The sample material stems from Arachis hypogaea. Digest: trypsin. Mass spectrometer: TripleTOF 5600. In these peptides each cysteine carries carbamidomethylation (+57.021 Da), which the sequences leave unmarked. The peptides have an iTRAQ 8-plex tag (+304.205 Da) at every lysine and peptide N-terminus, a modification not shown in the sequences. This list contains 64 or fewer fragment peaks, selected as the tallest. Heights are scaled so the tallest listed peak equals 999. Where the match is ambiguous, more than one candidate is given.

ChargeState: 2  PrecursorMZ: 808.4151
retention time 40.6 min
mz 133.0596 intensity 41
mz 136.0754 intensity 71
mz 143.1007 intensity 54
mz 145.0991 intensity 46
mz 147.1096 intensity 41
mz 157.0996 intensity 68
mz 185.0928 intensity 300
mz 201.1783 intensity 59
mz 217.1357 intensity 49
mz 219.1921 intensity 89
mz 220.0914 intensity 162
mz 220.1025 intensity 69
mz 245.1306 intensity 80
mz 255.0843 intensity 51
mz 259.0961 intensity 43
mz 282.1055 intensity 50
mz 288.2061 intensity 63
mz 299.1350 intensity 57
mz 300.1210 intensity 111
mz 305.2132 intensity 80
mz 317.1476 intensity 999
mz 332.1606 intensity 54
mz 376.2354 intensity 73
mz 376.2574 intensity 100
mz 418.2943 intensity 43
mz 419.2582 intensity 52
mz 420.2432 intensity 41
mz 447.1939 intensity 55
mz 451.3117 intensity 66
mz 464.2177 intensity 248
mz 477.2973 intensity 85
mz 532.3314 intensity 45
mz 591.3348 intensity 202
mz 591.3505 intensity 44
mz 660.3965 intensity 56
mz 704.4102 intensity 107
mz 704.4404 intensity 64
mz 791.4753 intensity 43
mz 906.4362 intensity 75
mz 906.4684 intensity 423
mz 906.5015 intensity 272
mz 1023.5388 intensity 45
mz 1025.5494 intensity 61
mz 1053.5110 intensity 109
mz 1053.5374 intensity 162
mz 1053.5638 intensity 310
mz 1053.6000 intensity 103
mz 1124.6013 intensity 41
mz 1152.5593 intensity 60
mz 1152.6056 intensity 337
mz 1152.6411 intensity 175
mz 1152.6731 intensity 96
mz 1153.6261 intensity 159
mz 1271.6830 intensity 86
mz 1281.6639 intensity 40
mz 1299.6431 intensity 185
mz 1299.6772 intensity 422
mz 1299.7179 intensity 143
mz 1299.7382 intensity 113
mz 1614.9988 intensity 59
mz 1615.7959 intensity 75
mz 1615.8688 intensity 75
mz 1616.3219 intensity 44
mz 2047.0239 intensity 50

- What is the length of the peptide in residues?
  Its length is 12 residues.

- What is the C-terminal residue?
  Asparagine, written N.

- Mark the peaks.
  133.06 (y1), 220.09 (y2), 299.14 (y3-H2O), 300.12 (y3-NH3), 317.15 (y3), 332.16 (int(FPS)), 447.19 (y4-NH3), 464.22 (y4), 477.30 (b2), 591.33 (b3), 704.41 (b4), 906.47 (b6), 1025.55 (a7), 1053.56 (b7), 1152.61 (b8), 1271.68 (a9), 1281.66 (b9-H2O), 1299.68 (b9)

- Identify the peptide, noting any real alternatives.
    ATNISDFVFPSN (firm, 99%)

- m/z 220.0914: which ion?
  Identity of m/z 220.0914: y2 - the last 2 residues (SN), charge 1+.